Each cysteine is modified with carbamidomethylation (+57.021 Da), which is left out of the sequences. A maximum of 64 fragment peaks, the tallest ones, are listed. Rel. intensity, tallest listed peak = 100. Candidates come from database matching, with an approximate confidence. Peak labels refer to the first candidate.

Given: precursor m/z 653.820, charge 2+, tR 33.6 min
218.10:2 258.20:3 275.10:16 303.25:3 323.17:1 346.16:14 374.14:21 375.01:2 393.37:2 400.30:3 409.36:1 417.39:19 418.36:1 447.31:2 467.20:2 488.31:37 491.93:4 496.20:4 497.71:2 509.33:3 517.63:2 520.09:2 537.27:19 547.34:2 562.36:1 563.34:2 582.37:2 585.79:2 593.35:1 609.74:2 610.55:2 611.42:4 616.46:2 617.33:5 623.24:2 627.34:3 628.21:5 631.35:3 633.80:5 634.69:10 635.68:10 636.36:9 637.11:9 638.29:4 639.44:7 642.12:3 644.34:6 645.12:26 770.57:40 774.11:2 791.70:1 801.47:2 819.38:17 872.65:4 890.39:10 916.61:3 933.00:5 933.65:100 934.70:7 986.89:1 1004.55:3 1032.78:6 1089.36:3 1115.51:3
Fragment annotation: y6+ (770.57), y7+ (933.65), y8+ (1032.78), b2+ (218.10), b3+ (275.10), b4+ (374.14), b5+ (537.27), y5-H2O+ (639.44), y7-NH3+ (916.61), a4+ (346.16), a5+ (509.33), prec-H2O++ (645.12), b4+ M+1 (375.01), y7+ M+1 (934.70)
Proposed peptides:
1. CGGVYLYANQR(+6) | toss-up

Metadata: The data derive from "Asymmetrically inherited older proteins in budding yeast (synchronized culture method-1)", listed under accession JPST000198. The sample is from Saccharomyces cerevisiae. Peptides were generated by digestion with trypsin. Which instrument? LTQ Orbitrap. Fragment tolerance: 0.5 m/z.